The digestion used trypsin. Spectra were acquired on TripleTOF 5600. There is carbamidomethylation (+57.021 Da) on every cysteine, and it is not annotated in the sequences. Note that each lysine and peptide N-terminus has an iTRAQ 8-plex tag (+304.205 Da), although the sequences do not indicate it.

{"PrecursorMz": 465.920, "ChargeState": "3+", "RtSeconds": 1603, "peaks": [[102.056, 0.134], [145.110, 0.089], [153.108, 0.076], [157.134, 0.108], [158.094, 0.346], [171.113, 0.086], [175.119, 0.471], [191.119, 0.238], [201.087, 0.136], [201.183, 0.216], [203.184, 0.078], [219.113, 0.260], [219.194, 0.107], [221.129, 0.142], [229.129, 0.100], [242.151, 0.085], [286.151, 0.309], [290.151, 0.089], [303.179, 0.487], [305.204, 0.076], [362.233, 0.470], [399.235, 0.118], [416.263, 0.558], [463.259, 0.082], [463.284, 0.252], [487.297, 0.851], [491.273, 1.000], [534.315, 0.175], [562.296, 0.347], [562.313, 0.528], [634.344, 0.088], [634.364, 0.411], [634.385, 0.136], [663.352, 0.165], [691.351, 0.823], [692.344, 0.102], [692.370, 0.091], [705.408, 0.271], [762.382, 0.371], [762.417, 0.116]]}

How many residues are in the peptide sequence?
Residues: 11.

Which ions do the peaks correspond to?
b2 at 491.27; y5 at 487.30; b4 at 691.35; y4 at 416.26; b3 at 562.31; y3 at 303.18; y1 at 175.12; b1 at 362.23; y6 at 634.36; b5 at 762.38; y1-NH3 at 158.09; y3-NH3 at 286.15; y7 at 705.41; int(AF) at 219.11; a2 at 463.28; int(AF-CO) at 191.12; a3 at 534.32; int(EA) at 201.09; immonium E at 102.06; y4-NH3 at 399.24; y2-NH3 at 229.13; int(AFA) at 290.15; int(IG) at 171.11; int(AIG) at 242.15

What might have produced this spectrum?
GEAEAFAIGAR
Probability correct: 0.99
Other candidates: none in contention

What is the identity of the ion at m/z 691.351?
The ion b4 gives the peak at m/z 691.351; it corresponds to the first 4 residues (GEAE), charge 1+.